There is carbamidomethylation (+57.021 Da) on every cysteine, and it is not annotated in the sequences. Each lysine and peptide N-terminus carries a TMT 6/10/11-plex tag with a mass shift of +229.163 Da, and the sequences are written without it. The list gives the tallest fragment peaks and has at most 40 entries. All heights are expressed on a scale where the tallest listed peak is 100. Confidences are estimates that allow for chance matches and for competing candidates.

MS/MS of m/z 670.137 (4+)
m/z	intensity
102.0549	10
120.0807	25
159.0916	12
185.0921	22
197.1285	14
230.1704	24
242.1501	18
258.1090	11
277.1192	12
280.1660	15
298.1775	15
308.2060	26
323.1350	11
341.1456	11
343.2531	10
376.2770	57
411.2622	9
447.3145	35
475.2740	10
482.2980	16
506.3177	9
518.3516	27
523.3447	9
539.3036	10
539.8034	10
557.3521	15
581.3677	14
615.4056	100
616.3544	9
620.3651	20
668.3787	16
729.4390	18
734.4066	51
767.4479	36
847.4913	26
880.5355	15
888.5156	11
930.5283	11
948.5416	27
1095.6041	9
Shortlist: {"LYNNITFEELGALLEIPAAK": "99%"}
Molecular formula: C119[13C]8H203N25[15N]2O35
Intensity explained: 62%
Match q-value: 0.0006
Organism: Felis catus
Measured neutral mass: 2676.519 Da
Labelled peaks: E immonium 102.0549, F immonium 120.0807, intact tag 230.1704, internal LGA 242.1501, internal FE 277.1192, y4++ 308.2060, b1+ 343.2531, y1+ 376.2770, y2+ 447.3145, b2+ 506.3177, y3+ 518.3516, y4+ 615.4056, b3+ 620.3651, b4+ 734.4066, b5+ 847.4913, b6-H2O+ 930.5283, b6+ 948.5416, b7+ 1095.6041

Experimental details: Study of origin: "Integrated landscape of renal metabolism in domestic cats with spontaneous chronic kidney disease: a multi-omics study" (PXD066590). The specimen is from Felis catus. For digestion, trypsin was used. The mass spectrometer was Orbitrap Fusion Lumos.